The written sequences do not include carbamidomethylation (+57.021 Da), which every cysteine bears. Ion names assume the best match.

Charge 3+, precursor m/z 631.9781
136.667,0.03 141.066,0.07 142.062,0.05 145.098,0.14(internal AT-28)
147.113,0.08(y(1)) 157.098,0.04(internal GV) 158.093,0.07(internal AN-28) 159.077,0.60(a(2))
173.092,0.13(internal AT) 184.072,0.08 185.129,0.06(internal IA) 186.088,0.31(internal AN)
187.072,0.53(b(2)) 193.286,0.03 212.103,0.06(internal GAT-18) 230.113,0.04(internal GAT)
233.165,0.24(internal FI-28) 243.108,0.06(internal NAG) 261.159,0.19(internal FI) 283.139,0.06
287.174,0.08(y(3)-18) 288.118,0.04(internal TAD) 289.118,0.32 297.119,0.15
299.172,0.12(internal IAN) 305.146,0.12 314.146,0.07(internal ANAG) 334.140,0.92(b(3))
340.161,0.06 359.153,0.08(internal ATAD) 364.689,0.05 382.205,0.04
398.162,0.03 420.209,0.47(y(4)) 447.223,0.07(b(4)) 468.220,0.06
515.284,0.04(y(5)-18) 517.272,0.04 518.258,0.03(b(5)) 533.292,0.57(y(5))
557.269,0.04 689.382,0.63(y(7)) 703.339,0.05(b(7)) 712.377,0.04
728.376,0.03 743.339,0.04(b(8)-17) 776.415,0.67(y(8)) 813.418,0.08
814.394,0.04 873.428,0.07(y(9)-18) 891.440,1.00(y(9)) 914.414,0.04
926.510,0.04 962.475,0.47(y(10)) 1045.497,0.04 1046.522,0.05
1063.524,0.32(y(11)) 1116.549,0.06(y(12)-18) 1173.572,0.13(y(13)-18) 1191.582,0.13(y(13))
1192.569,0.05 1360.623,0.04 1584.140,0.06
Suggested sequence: DAFIANAGATADSGVIDGTK
Match probability: 99%
Modifications: none | Precursor mass error: +0.5 ppm | Intensity explained: 83% | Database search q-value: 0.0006 | Protein: L-xylulose reductase (BJF96_g3324, A0A2J8C9H0) | Precursor neutral mass: 1892.912 Da | Cleavage: one end was not made by the enzyme | Order not fixed by the main ion series: D1-A2, N6-A7, G8-A9, G14-V15, D17-T19

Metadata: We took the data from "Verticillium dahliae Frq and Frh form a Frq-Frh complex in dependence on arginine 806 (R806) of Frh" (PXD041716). The sample analysed here came from Verticillium dahliae JR2. Digestion enzyme: trypsin. Recorded on Q Exactive HF. These are deconvoluted peaks, so an ion of higher charge, the precursor included, can appear at its 1+ m/z.